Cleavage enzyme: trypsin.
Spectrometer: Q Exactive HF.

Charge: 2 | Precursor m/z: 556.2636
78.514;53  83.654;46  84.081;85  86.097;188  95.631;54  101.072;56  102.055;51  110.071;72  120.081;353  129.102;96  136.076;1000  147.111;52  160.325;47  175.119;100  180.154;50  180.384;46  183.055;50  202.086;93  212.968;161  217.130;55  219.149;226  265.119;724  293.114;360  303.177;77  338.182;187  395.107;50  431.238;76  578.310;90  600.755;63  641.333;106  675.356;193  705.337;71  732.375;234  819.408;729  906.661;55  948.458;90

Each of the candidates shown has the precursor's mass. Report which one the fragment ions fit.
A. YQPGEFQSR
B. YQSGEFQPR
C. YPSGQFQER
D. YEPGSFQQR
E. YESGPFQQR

E, YESGPFQQR.

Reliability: 0.99
Ions assigned:
  136.076 immonium Y
  819.408 y7
  265.119 a2
  293.114 b2
  120.081 immonium F
  732.375 y6
  675.356 y5
  338.182 y5^2
  175.119 y1
  578.310 y4
  948.458 y8
  303.177 y2
  431.238 y3
  101.072 immonium Q
  102.055 immonium E